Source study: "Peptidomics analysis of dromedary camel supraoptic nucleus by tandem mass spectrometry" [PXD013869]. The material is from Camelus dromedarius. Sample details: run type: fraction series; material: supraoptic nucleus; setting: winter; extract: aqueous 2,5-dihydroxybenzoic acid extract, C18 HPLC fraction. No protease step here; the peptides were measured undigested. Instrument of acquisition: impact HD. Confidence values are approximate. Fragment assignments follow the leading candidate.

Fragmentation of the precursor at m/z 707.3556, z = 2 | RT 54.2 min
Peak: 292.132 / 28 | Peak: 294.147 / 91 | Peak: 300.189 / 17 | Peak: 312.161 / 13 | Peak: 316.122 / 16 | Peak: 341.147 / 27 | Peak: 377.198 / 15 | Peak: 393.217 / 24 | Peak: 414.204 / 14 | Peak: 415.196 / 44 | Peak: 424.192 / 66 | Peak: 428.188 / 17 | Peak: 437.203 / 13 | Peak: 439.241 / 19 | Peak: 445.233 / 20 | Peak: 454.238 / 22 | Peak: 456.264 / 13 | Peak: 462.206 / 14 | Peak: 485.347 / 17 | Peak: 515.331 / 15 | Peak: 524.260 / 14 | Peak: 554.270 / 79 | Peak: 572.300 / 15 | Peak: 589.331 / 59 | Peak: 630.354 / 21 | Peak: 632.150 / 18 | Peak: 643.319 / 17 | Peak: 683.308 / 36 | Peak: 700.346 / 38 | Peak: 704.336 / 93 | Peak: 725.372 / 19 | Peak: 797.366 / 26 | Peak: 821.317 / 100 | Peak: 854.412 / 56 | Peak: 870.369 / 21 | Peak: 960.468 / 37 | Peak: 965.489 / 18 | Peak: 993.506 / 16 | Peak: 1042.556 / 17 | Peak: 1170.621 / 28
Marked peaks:
515.33  y4
630.35  y5 +D
960.47  y8 +SNE
1170.62  y10 +PL
341.15  b3 +NEP
454.24  b4 +L
437.20  b4-NH3
Best hit: NEPLSNEDRNLL
Confidence in the match: 90%
Calculated mass: 1412.6896 Da | Mass error: +5.0 ppm | Cleavages seen: 5 of 11 | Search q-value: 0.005 | Protein: 14-3-3 protein eta (Cadr_000028255, A0A5N4CA29) | Taxon: Camelus dromedarius | Precursor neutral mass: 1412.697 Da | Residues whose order the peaks leave open: N1-E2, S5-E7, R9-L12